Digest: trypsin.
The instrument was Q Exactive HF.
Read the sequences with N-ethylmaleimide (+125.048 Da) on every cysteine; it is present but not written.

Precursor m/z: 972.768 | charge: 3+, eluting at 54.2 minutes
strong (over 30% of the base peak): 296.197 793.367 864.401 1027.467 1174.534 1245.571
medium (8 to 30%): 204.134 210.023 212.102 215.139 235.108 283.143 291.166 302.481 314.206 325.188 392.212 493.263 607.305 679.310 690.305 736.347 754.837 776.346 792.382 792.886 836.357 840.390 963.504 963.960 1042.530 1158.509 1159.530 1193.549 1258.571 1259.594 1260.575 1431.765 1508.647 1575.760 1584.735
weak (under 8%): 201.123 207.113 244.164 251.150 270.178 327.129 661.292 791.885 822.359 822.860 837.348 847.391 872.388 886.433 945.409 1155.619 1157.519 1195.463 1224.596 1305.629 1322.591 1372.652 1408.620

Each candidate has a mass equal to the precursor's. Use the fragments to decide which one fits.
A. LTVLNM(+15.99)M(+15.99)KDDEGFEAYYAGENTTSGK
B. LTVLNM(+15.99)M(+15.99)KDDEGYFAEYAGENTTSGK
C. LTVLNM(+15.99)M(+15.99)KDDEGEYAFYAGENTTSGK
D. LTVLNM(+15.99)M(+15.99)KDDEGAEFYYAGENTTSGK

C
Matches among the b and y ions: 16 for A, 16 for B, 22 for C and 16 for D.

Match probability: 0.99
Peaks accounted for: 201.123 -> int TV, 204.134 -> y2, 207.113 -> int YA-28, 215.139 -> b2, 235.108 -> int YA, 291.166 -> y3, 296.197 -> b3-18, 314.206 -> b3, 392.212 -> y4, 493.263 -> y5, 607.305 -> y6, 690.305 -> b12(2+), 736.347 -> y7, 754.837 -> b13(2+), 776.346 -> y8-17, 793.367 -> y8, 836.357 -> b14(2+), 847.391 -> y9-17, 864.401 -> y9, 945.409 -> b16(2+), 963.504 -> b8, 1027.467 -> y10, 1157.519 -> y11-17, 1174.534 -> y11, 1193.549 -> b10, 1245.571 -> y12, 1322.591 -> b11, 1408.620 -> y13, 1508.647 -> b13